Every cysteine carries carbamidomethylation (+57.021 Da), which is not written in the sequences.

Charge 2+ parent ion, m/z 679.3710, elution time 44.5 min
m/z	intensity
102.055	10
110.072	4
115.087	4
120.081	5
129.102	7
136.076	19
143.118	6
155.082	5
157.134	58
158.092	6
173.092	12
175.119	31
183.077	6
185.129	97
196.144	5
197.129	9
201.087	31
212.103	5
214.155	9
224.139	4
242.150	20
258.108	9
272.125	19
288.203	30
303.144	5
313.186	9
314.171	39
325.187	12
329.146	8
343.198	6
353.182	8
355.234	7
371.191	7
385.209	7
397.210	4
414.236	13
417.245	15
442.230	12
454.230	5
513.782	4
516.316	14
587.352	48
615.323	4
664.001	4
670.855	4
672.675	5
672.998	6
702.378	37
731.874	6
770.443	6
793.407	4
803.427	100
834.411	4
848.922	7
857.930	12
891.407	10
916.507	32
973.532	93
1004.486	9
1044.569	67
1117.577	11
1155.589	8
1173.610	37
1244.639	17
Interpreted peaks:
  175.119 y1
  288.203 y2
  417.245 y3
  516.316 y4
  587.352 y5
  702.378 y6
  803.427 y7
  916.507 y8
  973.532 y9
  1044.569 y10
  1173.610 y11
  1244.639 y12
  185.129 b2
  314.171 b3
  385.209 b4
  442.230 b5
  158.092 y1-NH3
  513.782 y10-H2O++
  157.134 a2
  414.236 a5
  670.855 p-NH3++
  173.092 int(AE-CO)
  183.077 int(AE-H2O)
  201.087 int(AE)
  258.108 int(EAG)
  272.125 int(AEA)
  329.146 int(AEAG)
  343.198 int(AGLT)
  371.191 int(EAGL)
  102.055 E immonium
Interpretation: IAEAGLTDAVEIR
Confidence: very strong
Matched intensity: 78% | From protein: Cyclopropane-fatty-acyl-phospholipid synthase (cfa, Q0RHH6) | Species: Frankia alni | Neutral mass: 1356.727 Da
Probably mixed in: QLILGDNLDTEK [z=2] - b2 242.150, b3 355.234, y8 891.407, y9 1004.486, y10 1117.577

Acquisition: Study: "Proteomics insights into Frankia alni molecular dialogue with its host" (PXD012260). Source species: Frankia alni ACN14a. Sample conditions: strain: ACN14a. Proteins were cut into peptides with trypsin. Acquisition was done on Q Exactive.